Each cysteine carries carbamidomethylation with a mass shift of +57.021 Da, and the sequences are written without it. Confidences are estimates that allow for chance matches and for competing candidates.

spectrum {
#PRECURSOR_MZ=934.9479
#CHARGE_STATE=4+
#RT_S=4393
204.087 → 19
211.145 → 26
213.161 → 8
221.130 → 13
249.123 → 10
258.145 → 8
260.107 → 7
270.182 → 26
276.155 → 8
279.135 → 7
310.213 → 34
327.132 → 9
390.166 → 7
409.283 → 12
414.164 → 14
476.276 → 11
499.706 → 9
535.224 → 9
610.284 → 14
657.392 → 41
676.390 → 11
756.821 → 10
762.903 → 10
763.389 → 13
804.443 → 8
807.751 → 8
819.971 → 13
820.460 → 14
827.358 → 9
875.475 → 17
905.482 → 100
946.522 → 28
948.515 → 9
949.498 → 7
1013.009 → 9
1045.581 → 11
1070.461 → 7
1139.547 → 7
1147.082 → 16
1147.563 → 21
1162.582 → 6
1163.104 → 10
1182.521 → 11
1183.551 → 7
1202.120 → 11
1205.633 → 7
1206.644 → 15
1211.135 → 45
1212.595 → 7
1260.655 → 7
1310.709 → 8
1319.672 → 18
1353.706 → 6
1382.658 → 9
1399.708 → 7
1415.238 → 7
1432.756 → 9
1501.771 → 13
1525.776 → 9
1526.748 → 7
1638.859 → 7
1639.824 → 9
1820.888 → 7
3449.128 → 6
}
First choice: SPGGDPVCNNAIDNTTGVCVYLLNCVAAQSITVEK
Confidence: 0.90
Competing matches: nothing close
Mods: only the fixed ones; Chemical formula: C156H254N44O56S3; Calculated monoisotopic mass: 3735.7542 Da; Precursor error: +2.2 ppm; Matched intensity: 20%; Backbone bonds with an ion: 13 of 34; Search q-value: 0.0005; Protein match: Inter-alpha-trypsin inhibitor heavy chain H4-like isoform X1 (LOC113522488, A0A6J3CFW0); Location: 933-967; Species: Galleria mellonella; Precursor neutral mass: 3735.762 Da
Fragment assignments: [(276.155, "y2"), (476.276, "y4"), (676.390, "y6"), (804.443, "y7"), (875.475, "y8"), (946.522, "y9"), (1045.581, "y10"), (1205.633, "y11"), (1319.672, "y12"), (1432.756, "y13"), (414.164, "b5"), (610.284, "b7"), (1182.521, "b12"), (258.145, "y2-H2O")]

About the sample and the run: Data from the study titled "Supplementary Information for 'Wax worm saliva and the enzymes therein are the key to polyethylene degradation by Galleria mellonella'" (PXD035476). The biological material was derived from Galleria mellonella. Sample details: material: saliva; time: larva; medium: beeswax. Proteolysis was carried out with trypsin. The experiment used Q Exactive HF as its mass spectrometer.